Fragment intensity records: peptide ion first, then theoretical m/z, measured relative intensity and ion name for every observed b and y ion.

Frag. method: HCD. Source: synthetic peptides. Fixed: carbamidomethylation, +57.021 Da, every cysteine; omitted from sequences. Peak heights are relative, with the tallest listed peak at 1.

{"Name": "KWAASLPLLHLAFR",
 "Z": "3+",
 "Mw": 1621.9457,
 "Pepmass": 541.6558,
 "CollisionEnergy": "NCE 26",
 "masses": [175.1190,322.1874,377.7159,378.7294,393.2245,483.7978,506.3085,540.3398,559.3295,583.8558,615.8715,619.3744,643.3674,654.8929,657.3719,747.9326,756.4515,867.5087,966.5883,980.5928],
 "heights": [0.123,0.402,0.081,0.083,0.275,0.340,0.453,0.117,0.277,0.098,0.430,0.293,0.458,1.000,0.235,0.648,0.099,0.242,0.717,0.121],
 "annotation": ["y(1)","y(2)","b(7) 2+","y(6) 2+","y(3)","y(8) 2+","y(4)","y(9) 2+","b(10) 2+","y(10) 2+","b(11) 2+","y(11) 2+","y(5)","y(12) 2+","b(6)","y(13) 2+","y(6)","b(8)","y(8)","b(9)"]}

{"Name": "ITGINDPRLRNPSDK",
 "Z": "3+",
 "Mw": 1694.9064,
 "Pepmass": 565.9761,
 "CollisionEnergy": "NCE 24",
 "masses": [147.1128,215.1390,272.1605,358.6879,385.2445,499.2875,541.8069,614.3144,656.3419,712.8839,741.3946,775.4077,791.9185,1082.6066],
 "heights": [0.022,0.208,0.012,0.007,0.016,0.004,1.000,0.167,0.076,0.023,0.932,0.045,0.629,0.005],
 "annotation": ["y(1)","b(2)","b(3)","y(6) 2+","b(4)","b(5)","y(9) 2+","b(6)","y(11) 2+","y(12) 2+","y(13) 2+","b(14) 2+","y(14) 2+","y(9)"]}

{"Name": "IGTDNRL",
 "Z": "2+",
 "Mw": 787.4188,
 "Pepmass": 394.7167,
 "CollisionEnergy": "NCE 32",
 "masses": [171.1128,259.1401,272.1605,288.2030,329.1694,402.2459,517.2729,618.3206,657.3315,675.3420],
 "heights": [0.189,0.009,0.007,0.031,0.252,0.746,0.363,0.341,0.334,1.000],
 "annotation": ["b(2)","y(4) 2+","b(3)","y(2)","b(6) 2+","y(3)","y(4)","y(5)","b(6)","y(6)"]}

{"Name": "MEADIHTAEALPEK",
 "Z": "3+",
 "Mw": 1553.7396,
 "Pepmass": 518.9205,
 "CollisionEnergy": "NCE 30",
 "masses": [147.1128,261.0904,276.1554,332.1275,349.1523,373.2082,447.1544,486.2922,498.2614,535.2346,554.8035,557.3293,612.3170,647.8355,686.3719,712.3568,757.4091,858.4567,995.5156,1069.4619],
 "heights": [0.310,0.376,0.076,0.013,0.016,1.000,0.053,0.065,0.291,0.017,0.258,0.103,0.113,0.521,0.101,0.412,0.195,0.374,0.180,0.028],
 "annotation": ["y(1)","b(2)","y(2)","b(3)","b(6) 2+","y(3)","b(4)","y(4)","y(9) 2+","b(10) 2+","y(10) 2+","y(5)","y(11) 2+","y(12) 2+","y(6)","y(13) 2+","y(7)","y(8)","y(9)","b(10)"]}

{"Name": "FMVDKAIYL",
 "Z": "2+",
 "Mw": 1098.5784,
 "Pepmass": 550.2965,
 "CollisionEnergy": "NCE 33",
 "masses": [132.1019,279.1162,295.1652,378.1846,493.2115,607.3813,621.3065,692.3436,722.4083,805.4277,821.4767,952.5172,968.4910],
 "heights": [0.811,0.974,1.000,0.068,0.082,0.173,0.204,0.787,0.309,0.590,0.750,0.121,0.161],
 "annotation": ["y(1)","b(2)","y(2)","b(3)","b(4)","y(5)","b(5)","b(6)","y(6)","b(7)","y(7)","y(8)","b(8)"]}

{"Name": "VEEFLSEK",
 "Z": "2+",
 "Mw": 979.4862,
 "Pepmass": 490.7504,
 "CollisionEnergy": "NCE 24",
 "masses": [147.1128,229.1183,276.1554,358.1609,363.1874,376.6949,441.2162,476.2715,505.2293,618.3134,623.3399,752.3825,881.4251],
 "heights": [0.060,0.923,0.030,0.115,0.166,0.011,0.032,0.098,0.029,0.027,0.229,1.000,0.402],
 "annotation": ["y(1)","b(2)","y(2)","b(3)","y(3)","y(6) 2+","y(7) 2+","y(4)","b(4)","b(5)","y(5)","y(6)","y(7)"]}

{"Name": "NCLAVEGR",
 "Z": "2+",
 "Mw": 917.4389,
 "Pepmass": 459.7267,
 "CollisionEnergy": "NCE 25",
 "masses": [175.1190,232.1404,275.0808,322.6899,361.1830,388.1649,402.7053,459.2020,460.2514,531.2885,558.2704,644.3726,804.4033],
 "heights": [0.016,0.120,0.599,0.005,0.194,0.257,0.110,0.084,0.423,1.000,0.005,0.917,0.036],
 "annotation": ["y(1)","y(2)","b(2)","y(6) 2+","y(3)","b(3)","y(7) 2+","b(4)","y(4)","y(5)","b(5)","y(6)","y(7)"]}

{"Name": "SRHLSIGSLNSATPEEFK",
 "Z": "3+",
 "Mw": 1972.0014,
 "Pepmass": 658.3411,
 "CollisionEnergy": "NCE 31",
 "masses": [147.1128,291.1613,294.1812,376.2141,381.1993,419.7301,423.2238,476.2722,494.2834,533.2936,552.2664,568.2852,576.8096,581.3154,612.3282,649.3192,694.3995,750.3668,751.4210,821.4039,838.4530,865.4414,908.4360,951.5370,1022.4789],
 "heights": [0.478,0.200,0.221,0.110,0.171,0.507,0.100,0.165,0.196,0.348,0.138,0.132,0.150,0.355,0.095,1.000,0.219,0.479,0.353,0.520,0.437,0.479,0.443,0.186,0.448],
 "annotation": ["y(1)","b(5) 2+","y(2)","b(7) 2+","b(3)","b(8) 2+","y(3)","b(9) 2+","b(4)","b(10) 2+","y(4)","y(10) 2+","b(11) 2+","b(5)","b(12) 2+","y(5)","b(6)","y(6)","b(7)","y(7)","b(8)","y(16) 2+","y(8)","b(9)","y(9)"]}

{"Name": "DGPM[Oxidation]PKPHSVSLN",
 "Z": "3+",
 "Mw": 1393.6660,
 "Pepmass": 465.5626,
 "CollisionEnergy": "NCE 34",
 "masses": [133.0608,173.0557,246.1448,270.1085,417.1439,438.7053,482.2213,519.2773,531.7555,575.2715,631.8135,642.2916,876.4033,963.4353,978.5367],
 "heights": [1.000,0.029,0.020,0.103,0.096,0.080,0.189,0.004,0.054,0.156,0.012,0.004,0.018,0.005,0.002],
 "annotation": ["y(1)","b(2)","y(2)","b(3)","b(4)","b(8) 2+","b(9) 2+","y(5)","b(10) 2+","b(11) 2+","b(12) 2+","b(6)","b(8)","b(9)","y(9)"]}

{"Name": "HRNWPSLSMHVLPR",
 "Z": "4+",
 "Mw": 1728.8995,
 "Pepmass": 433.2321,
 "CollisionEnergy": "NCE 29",
 "masses": [147.5873,175.1190,204.6087,272.1717,294.1673,297.6484,311.1952,346.1748,379.5464,385.2558,389.6908,408.2102,416.2014,420.2314,446.2328,449.2243,476.7735,484.3242,489.7488,520.2895,531.6208,555.2691,568.8159,594.2896,621.3831,623.7985,752.4236,839.4556,978.4904,1039.5717],
 "heights": [0.033,0.377,0.050,0.389,0.030,0.322,0.383,0.037,0.044,0.716,0.173,0.136,0.164,0.210,0.132,0.038,0.132,1.000,0.532,0.275,0.051,0.167,0.320,0.205,0.319,0.139,0.230,0.173,0.101,0.033],
 "annotation": ["b(2) 2+","y(1)","b(3) 2+","y(2)","b(2)","b(4) 2+","y(5) 2+","b(5) 2+","y(10) 3+","y(3)","b(6) 2+","b(3)","b(10) 3+","y(7) 2+","b(7) 2+","b(11) 3+","y(8) 2+","y(4)","b(8) 2+","y(9) 2+","y(13) 3+","b(9) 2+","y(10) 2+","b(4)","y(5)","b(10) 2+","y(6)","y(7)","b(8)","y(9)"]}